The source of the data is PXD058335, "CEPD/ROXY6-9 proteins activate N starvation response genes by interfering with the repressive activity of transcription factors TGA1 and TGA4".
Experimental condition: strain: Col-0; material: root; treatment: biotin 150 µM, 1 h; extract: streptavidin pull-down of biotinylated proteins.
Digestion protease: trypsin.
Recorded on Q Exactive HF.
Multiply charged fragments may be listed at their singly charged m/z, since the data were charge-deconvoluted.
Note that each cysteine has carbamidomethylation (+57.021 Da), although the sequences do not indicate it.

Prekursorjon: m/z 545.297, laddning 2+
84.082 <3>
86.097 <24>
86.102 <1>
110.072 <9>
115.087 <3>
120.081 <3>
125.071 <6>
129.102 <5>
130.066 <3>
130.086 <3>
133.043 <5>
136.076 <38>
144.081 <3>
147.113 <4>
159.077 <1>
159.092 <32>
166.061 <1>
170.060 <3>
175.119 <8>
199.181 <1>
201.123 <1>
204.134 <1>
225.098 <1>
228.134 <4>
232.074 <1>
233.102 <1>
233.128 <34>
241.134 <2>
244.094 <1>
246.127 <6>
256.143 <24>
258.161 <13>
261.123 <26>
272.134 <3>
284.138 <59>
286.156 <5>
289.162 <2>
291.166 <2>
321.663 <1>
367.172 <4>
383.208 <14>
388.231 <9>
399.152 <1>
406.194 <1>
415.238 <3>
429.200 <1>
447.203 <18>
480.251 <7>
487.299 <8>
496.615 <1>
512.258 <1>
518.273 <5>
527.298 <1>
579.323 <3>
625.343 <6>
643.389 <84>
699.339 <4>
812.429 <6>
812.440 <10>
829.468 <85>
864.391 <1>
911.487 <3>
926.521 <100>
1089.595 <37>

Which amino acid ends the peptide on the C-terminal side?
Arginine (R)

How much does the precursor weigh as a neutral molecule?
1088.579 Da, where the mass equals 2 times (m/z − 1.00728).

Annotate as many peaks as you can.
136.076 immonium Y | 159.092 immonium W | 175.119 y1 | 233.128 a2 | 256.143 PW-CO internal | 258.161 WV-CO internal | 261.123 b2 | 272.134 y2-NH3 | 284.138 PW internal | 286.156 WV internal | 289.162 y2 | 383.208 PWV internal | 388.231 y3 | 415.238 y7 2+ | 447.203 b3 | 487.299 y4 | 527.298 y5-NH3 | 643.389 y6 | 812.440 y7-NH3 | 829.468 y7 | 926.521 y8

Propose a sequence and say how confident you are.
1. YPWVGVVNR - firm, 99%

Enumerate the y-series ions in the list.
y1, y2, y3, y4, y6, y7 and y8.

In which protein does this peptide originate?
Phragmoplastin DRP1A (DRP1A, P42697), residues 235 to 243 (shared; other genes: 4).

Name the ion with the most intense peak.
The peak at m/z 926.521 is assigned to y8, which represents the last 8 residues (PWVGVVNR), charge 1+.

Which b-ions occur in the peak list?
b2 and b3.